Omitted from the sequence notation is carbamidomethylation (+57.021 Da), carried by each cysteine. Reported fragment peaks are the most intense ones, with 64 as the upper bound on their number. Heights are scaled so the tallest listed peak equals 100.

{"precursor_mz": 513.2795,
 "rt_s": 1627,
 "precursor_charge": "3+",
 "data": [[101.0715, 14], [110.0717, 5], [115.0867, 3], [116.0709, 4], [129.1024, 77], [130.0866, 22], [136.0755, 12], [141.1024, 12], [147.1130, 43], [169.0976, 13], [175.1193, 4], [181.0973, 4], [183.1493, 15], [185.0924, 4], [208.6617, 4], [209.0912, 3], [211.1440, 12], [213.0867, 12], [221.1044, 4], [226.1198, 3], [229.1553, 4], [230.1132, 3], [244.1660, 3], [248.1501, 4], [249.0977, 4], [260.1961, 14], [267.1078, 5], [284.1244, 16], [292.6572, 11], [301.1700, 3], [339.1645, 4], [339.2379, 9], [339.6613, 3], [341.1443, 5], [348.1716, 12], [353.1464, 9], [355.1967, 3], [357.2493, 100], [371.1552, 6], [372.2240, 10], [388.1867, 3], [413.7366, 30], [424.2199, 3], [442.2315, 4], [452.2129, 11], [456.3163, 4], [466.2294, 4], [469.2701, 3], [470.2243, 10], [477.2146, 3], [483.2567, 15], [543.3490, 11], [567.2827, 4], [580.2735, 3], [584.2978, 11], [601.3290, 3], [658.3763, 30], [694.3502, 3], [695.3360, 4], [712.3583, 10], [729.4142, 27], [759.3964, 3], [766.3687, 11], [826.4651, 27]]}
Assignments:
mz,ion
147.1130,y1 +K
260.1961,y2 +L
357.2493,y3 +P
456.3163,y4 +V
543.3490,y5 +S
658.3763,y6 +D
729.4142,y7 +A
826.4651,y8 +P
413.7366,y8++
129.1024,b2++ +KK
372.2240,b3 +D
469.2701,b4 +P
584.2978,b5 +D
292.6572,b5++
712.3583,b6 +Q
130.0866,y1-NH3
339.2379,y3-H2O
355.1967,b3-NH3
567.2827,b5-NH3
694.3502,b6-H2O
695.3360,b6-NH3
348.1716,b6-NH3++
141.1024,int PA-CO
169.0976,int PA
183.1493,int PL-CO
185.0924,int DP-CO
211.1440,int PL
213.0867,int DP
226.1198,int QP
284.1244,int PAD
341.1443,int PDQ
371.1552,int PADS
470.2243,int PADSV
101.0715,imm Q
Sequence: KKDPDQPADSVPLK, very strong
Modified residues: none
Matched intensity: 80%
Cleavages seen: 12 of 13
Taxon: Homo sapiens

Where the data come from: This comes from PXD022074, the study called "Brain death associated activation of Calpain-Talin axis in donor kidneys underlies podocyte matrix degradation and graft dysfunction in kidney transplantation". This one is from Homo sapiens. Sample conditions: run type: fraction series; material: kidney cortex biopsy, pooled; fraction: gel slice 08. Digestion enzyme: trypsin. Instrument of acquisition: Q Exactive HF.